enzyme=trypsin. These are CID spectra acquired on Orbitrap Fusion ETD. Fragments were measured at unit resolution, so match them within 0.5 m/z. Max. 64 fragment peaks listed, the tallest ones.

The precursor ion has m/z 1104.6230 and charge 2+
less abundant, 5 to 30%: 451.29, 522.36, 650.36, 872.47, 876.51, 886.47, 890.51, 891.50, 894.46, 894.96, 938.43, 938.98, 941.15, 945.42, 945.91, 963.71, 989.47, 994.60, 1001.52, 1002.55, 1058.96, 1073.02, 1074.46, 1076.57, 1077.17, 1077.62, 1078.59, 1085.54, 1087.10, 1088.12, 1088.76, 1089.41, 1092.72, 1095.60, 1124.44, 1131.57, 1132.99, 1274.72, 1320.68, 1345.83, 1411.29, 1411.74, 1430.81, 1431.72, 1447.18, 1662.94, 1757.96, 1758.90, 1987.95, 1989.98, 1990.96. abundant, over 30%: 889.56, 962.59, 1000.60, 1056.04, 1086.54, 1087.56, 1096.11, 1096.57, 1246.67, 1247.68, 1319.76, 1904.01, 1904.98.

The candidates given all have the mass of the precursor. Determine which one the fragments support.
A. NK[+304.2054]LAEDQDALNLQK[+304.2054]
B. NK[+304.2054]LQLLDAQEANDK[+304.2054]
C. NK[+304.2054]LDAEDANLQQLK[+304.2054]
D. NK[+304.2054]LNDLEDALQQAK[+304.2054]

The answer is D, NK[+304.2054]LNDLEDALQQAK[+304.2054]. Number of matched b and y ions: 2 for A, 2 for B, 2 for C and 13 for D.

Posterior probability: 0.99
Peak annotations: 451.29 y1, 522.36 y2, 650.36 y3, 872.47 b5-NH3, 889.56 b5, 890.51 b5 M+1, 962.59 y6, 963.71 y6 M+1, 1002.55 b6, 1077.62 y7, 1096.11 precursor-H2O 2+, 1096.57 precursor-NH3 2+, 1131.57 b7, 1246.67 b8, 1247.68 b8 M+1, 1319.76 y9, 1320.68 y9 M+1, 1430.81 b10, 1431.72 b10 M+1, 1757.96 b13, 1758.90 b13 M+1